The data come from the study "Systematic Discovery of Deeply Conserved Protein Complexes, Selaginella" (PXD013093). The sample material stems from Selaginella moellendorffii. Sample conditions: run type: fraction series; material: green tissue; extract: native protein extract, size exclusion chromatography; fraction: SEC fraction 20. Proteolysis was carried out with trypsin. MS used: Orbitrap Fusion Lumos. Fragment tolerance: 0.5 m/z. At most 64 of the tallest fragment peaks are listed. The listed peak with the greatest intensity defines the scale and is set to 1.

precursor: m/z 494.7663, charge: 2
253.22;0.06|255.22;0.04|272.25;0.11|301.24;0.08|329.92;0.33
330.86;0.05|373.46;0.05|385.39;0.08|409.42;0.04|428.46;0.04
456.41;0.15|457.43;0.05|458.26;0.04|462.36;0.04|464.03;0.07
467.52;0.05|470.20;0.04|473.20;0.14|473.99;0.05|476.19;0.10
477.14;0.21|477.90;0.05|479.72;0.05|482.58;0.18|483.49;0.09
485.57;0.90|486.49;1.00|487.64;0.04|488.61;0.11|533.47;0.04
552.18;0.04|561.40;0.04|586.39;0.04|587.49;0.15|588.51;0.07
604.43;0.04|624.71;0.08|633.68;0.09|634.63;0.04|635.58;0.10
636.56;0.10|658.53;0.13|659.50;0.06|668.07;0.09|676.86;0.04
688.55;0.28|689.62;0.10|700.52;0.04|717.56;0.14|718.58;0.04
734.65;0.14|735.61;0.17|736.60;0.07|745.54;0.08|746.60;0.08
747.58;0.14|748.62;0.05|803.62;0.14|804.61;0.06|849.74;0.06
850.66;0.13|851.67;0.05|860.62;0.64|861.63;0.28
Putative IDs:
* KGDTMAIPR	99%
Molecular formula: C41H73N13O13S; Bond coverage: 7 of 8; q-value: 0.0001; Precursor neutral mass: 987.518 Da; Residues whose order the peaks leave open: P8-R9
Interpreted peaks: 485.57 [parent-H2O^2+], 860.62 [y(8)], 861.63 [y(8) 13C], 688.55 [y(6)], 587.49 [y(5)], 456.41 [y(4)], 717.56 [b(7)], 803.62 [y(7)], 272.25 [y(2)], 689.62 [y(6) 13C], 301.24 [b(3)], 588.51 [y(5) 13C], 804.61 [y(7) 13C], 457.43 [y(4) 13C], 533.47 [b(5)], 718.58 [b(7) 13C], 604.43 [b(6)], 700.52 [b(7)-NH3], 586.39 [b(6)-H2O]